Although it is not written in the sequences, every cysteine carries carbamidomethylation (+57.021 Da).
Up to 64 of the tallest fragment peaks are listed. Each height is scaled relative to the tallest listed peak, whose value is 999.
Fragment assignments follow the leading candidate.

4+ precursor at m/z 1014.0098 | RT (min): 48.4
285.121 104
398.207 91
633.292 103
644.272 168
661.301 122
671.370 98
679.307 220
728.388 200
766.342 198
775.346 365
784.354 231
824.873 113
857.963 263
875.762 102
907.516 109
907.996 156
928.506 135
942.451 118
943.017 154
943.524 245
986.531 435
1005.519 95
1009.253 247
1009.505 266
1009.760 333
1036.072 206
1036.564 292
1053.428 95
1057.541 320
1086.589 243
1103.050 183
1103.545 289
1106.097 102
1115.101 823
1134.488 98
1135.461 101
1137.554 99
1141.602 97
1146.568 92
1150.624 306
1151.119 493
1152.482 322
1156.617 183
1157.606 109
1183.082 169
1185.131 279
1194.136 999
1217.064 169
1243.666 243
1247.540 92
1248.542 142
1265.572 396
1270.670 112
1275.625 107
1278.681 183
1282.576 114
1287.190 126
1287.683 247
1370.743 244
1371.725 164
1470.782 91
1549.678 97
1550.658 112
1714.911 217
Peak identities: 671.370: y(5); 728.388: y(6) +G; 928.506: y(8) +SL; 1057.541: y(9) +E; 1156.617: y(10) +V; 1370.743: y(12) +TL; 1714.911: y(16); 857.963: y(16) 2+; 943.017: y(18) 2+ +AV; 986.531: y(19) 2+ +S; 1036.072: y(20) 2+ +V; 1086.589: y(21) 2+ +T; 1115.101: y(22) 2+ +G; 1150.624: y(23) 2+ +A; 1194.136: y(24) 2+ +S; 1243.666: y(25) 2+ +V; 1287.190: y(26) 2+ +S; 679.307: b(6); 766.342: b(7) +S; 1053.428: b(10) +N[Deamidated]GD; 1152.482: b(11) +V; 1265.572: b(12) +I; 1106.097: y(22)-H2O 2+; 1141.602: y(23)-H2O 2+; 1185.131: y(24)-H2O 2+; 1278.681: y(26)-NH3 2+; 661.301: b(6)-H2O; 1134.488: b(11)-H2O; 1135.461: b(11)-NH3; 1247.540: b(12)-H2O; 1248.542: b(12)-NH3; 1549.678: b(15)-H2O; 1550.658: b(15)-NH3; 1009.505: precursor-H2O 4+; 1009.760: precursor-NH3 4+; 943.524: y(18) 2+ isotope; 1151.119: y(23) 2+ isotope; 1287.683: y(26) 2+ isotope
Candidate: QYSNSVSN[Deamidated]GDVISQSVSAGTVSAVGTSVTLVESLGPHYVR
Certainty: 95%
Close rivals: n/a
Theoretical neutral mass: 4051.9974 Da
Explained intensity: 70%
Backbone bonds with an ion: 21 of 39
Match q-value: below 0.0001
Protein match: non-specific serine/threonine protein kinase (spk1, A0A0D8FWM5)
Position in protein: 540-579
Observed mass: 4052.010 Da

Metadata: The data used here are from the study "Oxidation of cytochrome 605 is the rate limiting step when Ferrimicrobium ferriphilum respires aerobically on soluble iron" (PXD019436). Taxonomy: Ferrimicrobium acidiphilum DSM 19497. The peptides result from digestion with trypsin. Fragmentation: HCD; instrument: Orbitrap Fusion.